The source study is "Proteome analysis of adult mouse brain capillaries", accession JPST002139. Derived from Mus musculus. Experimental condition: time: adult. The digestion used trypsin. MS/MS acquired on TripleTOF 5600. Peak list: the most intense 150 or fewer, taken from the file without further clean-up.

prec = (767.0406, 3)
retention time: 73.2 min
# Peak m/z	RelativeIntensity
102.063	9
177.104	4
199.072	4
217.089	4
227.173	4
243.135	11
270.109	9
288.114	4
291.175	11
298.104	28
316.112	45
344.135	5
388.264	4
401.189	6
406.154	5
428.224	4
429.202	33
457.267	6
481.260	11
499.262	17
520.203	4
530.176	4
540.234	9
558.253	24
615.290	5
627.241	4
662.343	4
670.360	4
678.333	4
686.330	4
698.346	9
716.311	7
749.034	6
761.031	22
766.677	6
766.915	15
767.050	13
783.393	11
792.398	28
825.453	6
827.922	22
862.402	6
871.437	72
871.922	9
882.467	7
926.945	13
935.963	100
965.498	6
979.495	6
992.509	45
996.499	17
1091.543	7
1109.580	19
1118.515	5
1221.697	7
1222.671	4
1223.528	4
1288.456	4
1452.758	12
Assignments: 428.224 -> y4, 499.262 -> y5, 783.393 -> y7, 882.467 -> y8, 996.499 -> y9, 1109.580 -> y10, 1222.671 -> y11, 1452.758 -> y13, 792.398 -> y14++, 827.922 -> y15++, 871.437 -> y16++, 935.963 -> y17++, 992.509 -> y18++, 316.112 -> b3, 429.202 -> b4, 716.311 -> b7, 481.260 -> y5-H2O, 926.945 -> y17-H2O++, 1091.543 -> y20-H2O++, 298.104 -> b3-H2O, 540.234 -> b5-H2O, 288.114 -> a3, 761.031 -> precursor-H2O+++, 243.135 -> internal EL, 457.267 -> internal ETLI
Shortlist: {"[+42.0106]-GSELESAMETLINVFHAHSGK": 0.99}
Molecular formula: C99H155N27O34S | Mass error: +2.1 ppm | Cleavages seen: 13 of 20 | From protein: Protein S100 (S100a1, Q91V77) | Location: 2-22 | Precursor neutral mass: 2298.100 Da | Order taken from the database: G1-E3, E9-T10, F15-H16, H18-K21